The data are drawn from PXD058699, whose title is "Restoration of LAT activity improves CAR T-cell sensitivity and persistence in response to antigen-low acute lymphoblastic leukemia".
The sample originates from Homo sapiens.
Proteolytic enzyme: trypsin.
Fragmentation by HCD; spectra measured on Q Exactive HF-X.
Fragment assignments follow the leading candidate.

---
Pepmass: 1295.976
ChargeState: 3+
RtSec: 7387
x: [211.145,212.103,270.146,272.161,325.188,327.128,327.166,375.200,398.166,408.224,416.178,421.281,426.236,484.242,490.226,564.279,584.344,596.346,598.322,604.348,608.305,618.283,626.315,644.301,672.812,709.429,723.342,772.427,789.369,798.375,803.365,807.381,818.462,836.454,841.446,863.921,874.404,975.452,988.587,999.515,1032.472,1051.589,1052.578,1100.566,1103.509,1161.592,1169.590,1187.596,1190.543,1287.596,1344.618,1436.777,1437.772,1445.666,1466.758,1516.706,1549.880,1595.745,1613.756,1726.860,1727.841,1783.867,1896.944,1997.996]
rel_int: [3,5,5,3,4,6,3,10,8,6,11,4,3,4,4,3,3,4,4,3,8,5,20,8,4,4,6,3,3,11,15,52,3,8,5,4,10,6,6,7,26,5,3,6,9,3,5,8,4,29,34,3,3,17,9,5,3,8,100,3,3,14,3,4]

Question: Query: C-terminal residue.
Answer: Arginine, R.

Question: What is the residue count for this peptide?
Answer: It contains 39 residues.

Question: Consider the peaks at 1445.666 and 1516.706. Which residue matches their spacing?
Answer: The peaks are 71.040 apart, matching alanine (A) with residue mass 71.037.

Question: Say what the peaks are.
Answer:
| m/z | ion |
|---|---|
| 211.145 | internal-PL |
| 212.103 | internal-PN |
| 270.146 | internal-PAT |
| 272.161 | internal-TLG |
| 325.188 | internal-LPN |
| 327.128 | b4-H2O |
| 327.166 | internal-SAAP |
| 375.200 | y3 |
| 398.166 | b5-H2O |
| 416.178 | b5 |
| 421.281 | internal-PLPL |
| 426.236 | internal-PNIT |
| 490.226 | y4 |
| 584.344 | internal-PLPLY |
| 596.346 | internal-PNITLG |
| 598.322 | a7 |
| 608.305 | b7-H2O |
| 618.283 | y5 |
| 626.315 | b7 |
| 644.301 | y13++ |
| 672.812 | y14++ |
| 723.342 | y15++ |
| 798.375 | y17-H2O++ |
| 803.365 | y7 |
| 807.381 | y17++ |
| 836.454 | b9 |
| 863.921 | y18++ |
| 874.404 | y8 |
| 975.452 | y9 |
| 999.515 | b10 |
| 1032.472 | y10 |
| 1100.566 | b11 |
| 1103.509 | y11 |
| 1161.592 | y24++ |
| 1169.590 | b12-H2O |
| 1187.596 | b12 |
| 1190.543 | y12 |
| 1287.596 | y13 |
| 1344.618 | y14 |
| 1445.666 | y15 |
| 1466.758 | b15-H3PO4 |
| 1516.706 | y16 |
| 1595.745 | y17-H2O |
| 1613.756 | y17 |
| 1783.867 | y19 |
| 1896.944 | y20 |
| 1997.996 | y21 |

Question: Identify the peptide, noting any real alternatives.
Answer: EGSAAPLPLYTSPS[Phospho]LPNITLGLPATGPSAGTAGQQDAER
Match confidence: 85%
Alternatives: EGSAAPLPLYTS[Phospho]PSLPNITLGLPATGPSAGTAGQQDAER (confidence 10%)